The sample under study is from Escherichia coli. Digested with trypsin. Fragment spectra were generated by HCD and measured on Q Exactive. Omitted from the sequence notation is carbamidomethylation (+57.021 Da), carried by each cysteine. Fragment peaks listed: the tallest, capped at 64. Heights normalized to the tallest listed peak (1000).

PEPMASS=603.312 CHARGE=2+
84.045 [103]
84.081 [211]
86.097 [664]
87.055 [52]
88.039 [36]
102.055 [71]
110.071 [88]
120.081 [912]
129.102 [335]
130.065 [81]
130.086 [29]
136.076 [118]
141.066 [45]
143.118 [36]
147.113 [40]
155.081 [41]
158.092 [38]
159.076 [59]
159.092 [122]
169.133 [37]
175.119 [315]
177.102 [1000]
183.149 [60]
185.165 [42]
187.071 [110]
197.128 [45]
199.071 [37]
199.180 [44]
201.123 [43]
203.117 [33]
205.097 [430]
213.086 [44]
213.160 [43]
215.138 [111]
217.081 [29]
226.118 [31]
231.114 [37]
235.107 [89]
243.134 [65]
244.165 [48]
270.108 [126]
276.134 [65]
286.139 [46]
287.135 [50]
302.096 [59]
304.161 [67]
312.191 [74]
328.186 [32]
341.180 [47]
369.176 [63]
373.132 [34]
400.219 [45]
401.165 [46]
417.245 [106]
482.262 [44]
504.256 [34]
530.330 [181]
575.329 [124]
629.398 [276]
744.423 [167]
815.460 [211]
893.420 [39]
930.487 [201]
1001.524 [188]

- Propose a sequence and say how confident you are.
  GFADADVIIER, probability 0.99

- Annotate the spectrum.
  y1	175.119
y2	304.161
y3	417.245
y4	530.330
y5	629.398
y6	744.423
y7	815.460
y8	930.487
y9	1001.524
b2	205.097
b3	276.134
y1-NH3	158.092
y2-NH3	287.135
y3-NH3	400.219
a2	177.102
int. AD-CO	159.076
int. VI-CO	185.165
int. AD	187.071
int. VI	213.160
int. IE-CO	215.138
int. IE	243.134
int. ADV	286.139
int. DAD	302.096
int. DVI	328.186
int. DADV	401.165
imm. E-H2O	84.045
imm. L/I	86.097
imm. D	88.039
imm. E	102.055
imm. F	120.081

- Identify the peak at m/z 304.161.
  The ion at m/z 304.161 is y2, corresponding to the last 2 residues (ER), charge 1+.

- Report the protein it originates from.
  Probable hypoxanthine oxidase XdhD (xdhD, Q8XD64), residues 371 to 381.